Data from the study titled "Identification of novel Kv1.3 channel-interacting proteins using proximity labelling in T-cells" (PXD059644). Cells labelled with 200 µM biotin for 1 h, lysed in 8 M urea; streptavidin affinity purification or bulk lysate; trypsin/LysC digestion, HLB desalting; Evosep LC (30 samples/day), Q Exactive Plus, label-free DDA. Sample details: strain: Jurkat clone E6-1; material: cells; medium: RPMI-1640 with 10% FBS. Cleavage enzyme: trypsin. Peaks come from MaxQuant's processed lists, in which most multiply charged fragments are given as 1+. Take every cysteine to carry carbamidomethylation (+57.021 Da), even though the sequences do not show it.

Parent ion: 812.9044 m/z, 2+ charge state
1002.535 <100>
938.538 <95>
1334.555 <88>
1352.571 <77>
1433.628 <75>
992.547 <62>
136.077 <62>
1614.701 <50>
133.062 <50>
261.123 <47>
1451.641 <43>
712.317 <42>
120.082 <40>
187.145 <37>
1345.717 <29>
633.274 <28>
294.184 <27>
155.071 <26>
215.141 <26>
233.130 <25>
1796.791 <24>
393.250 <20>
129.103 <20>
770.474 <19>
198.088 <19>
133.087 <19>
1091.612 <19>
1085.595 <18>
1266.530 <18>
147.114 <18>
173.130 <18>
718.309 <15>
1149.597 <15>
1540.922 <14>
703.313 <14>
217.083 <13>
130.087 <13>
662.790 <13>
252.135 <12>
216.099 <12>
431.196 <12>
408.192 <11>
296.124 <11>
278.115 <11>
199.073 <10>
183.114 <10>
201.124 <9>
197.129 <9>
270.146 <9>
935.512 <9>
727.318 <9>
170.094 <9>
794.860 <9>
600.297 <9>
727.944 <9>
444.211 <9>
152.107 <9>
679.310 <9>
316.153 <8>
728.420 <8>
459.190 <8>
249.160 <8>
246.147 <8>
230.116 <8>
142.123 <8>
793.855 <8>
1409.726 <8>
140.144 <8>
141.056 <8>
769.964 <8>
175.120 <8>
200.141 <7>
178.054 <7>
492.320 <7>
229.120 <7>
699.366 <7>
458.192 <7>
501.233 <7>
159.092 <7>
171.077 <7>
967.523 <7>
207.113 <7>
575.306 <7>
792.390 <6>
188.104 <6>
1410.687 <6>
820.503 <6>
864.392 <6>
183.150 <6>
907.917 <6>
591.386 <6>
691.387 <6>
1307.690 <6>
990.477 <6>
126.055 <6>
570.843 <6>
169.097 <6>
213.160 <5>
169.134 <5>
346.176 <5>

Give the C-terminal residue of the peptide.
Arginine, symbol R.

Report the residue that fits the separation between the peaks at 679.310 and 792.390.
The distance between the peaks is 113.080, which fits the residue mass of leucine or isoleucine (L/I), 113.084.

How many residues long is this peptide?
The peptide has 13 residues.

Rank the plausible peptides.
QSPYFPLLEDLM(ox)R
Reliability: 99%
Competing matches: nothing close

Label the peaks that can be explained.
y1 175.120, y5 679.310, y6 792.390, y8 1002.535, y9 1149.597, y9++ 575.306, y11 1409.726, b2 216.099, y8-CH4SO 938.538, y11-CH4SO 1345.717, b2-H2O 198.088, b2-NH3 199.073, b3-NH3 296.124, b4-NH3 459.190, b6-NH3 703.313, a2 188.104, imm. F 120.082, imm. Y 136.077

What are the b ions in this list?
b2.